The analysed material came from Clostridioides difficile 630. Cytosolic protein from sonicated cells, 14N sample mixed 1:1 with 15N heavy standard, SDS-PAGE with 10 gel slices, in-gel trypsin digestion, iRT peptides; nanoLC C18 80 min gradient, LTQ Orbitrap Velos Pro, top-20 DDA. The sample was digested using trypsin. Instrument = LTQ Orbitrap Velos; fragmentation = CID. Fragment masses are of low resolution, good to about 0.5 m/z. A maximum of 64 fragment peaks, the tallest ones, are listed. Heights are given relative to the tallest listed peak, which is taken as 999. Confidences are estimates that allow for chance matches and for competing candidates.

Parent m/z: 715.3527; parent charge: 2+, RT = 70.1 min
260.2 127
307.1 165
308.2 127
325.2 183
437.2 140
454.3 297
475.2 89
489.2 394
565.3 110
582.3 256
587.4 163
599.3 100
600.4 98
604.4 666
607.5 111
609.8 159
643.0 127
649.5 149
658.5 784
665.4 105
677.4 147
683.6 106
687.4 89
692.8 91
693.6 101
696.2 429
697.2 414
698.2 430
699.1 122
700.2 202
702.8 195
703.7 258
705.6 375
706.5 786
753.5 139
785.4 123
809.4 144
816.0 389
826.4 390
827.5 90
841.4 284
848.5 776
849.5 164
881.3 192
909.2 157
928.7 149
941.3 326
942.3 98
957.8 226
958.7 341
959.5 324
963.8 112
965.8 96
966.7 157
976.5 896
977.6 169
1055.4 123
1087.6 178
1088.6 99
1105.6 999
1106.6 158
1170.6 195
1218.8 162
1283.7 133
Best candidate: NPLEQMIDNDLK
Confidence in the match: 99%
Mods: none; Formula: C60H100N16O22S; Calculated monoisotopic mass: 1428.6919 Da; Precursor error: -0.7 ppm; Bond coverage: 9 of 11; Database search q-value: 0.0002; Source protein: ABC-type transport system, iron-family extracellular solute-binding protein (CD630_35250, Q181C3); Residues: 319-330; Taxon: Clostridioides difficile; Measured neutral mass: 1428.691 Da; Residues whose order the peaks leave open: M6-I7, D8-N9
Assignments: 260.2: y2, 604.4: y5, 848.5: y7, 976.5: y8, 1105.6: y9, 609.8: y10 2+, 658.5: y11 2+, 325.2: b3, 454.3: b4, 582.3: b5, 826.4: b7, 1055.4: b9, 1170.6: b10, 1283.7: b11, 587.4: y5-NH3, 1087.6: y9-H2O, 307.1: b3-H2O, 437.2: b4-NH3, 565.3: b5-NH3, 809.4: b7-NH3, 489.2: y4 or y8 2+, 706.5: parent-H2O 2+, 827.5: b7 isotope, 849.5: y7 isotope, 977.6: y8 isotope, 1106.6: y9 isotope